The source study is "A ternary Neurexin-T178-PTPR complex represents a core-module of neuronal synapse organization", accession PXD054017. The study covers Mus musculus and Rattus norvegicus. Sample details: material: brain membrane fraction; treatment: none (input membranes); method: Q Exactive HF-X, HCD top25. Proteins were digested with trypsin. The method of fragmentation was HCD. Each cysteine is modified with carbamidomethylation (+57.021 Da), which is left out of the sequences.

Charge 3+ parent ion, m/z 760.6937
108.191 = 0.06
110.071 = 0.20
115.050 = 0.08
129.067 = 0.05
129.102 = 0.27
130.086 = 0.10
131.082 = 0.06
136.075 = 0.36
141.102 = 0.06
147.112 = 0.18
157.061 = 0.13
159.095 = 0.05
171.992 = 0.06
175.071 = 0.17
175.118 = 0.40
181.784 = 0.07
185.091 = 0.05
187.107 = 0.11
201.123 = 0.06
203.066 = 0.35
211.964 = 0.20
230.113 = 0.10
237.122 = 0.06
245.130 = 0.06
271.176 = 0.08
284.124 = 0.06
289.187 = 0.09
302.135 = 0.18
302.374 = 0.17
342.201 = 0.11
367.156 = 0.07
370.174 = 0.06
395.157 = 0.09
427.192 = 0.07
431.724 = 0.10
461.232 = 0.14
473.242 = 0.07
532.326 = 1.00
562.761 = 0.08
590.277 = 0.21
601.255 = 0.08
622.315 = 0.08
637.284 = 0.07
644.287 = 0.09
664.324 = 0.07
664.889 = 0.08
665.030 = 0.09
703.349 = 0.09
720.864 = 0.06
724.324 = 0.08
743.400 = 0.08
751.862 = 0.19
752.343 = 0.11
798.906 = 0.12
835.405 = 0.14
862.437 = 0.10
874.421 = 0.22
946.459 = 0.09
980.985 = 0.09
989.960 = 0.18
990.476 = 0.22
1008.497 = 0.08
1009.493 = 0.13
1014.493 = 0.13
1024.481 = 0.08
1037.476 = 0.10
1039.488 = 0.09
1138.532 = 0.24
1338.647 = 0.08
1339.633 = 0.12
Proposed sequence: SDVSDISTHTVTYGNIEGN[Deamidated]AAK, good, 95%
Monoisotopic mass: 2279.0553 Da
Error: +1.7 ppm
Bonds covered: 12 of 21
Observed mass: 2279.059 Da
Order taken from the database: S1-D2, D5-H9, T10-V11, G14-N15, G18-N19
Peaks accounted for: {"imm(H)": 110.071, "y(1)-H2O": 129.102, "y(1)-NH3": 130.086, "imm(Y)": 136.075, "y(1)": 147.112, "a(2)": 175.071, "y(2)-NH3": 201.123, "b(2)": 203.066, "y(3)-H2O": 271.176, "b(3)-H2O": 284.124, "y(3)": 289.187, "b(3)": 302.135, "internal STHT": 427.192, "y(5)": 461.232, "b(11)-H2O^2": 562.761, "y(6)": 590.277, "y(7)": 703.349, "y(9)": 874.421, "y(18)^2": 946.459, "y(19)^2": 989.960, "y(19)^2 iso1": 990.476, "y(10)": 1037.476, "y(20)^2": 1039.488, "y(11)": 1138.532, "y(13)": 1338.647, "y(13) iso1": 1339.633}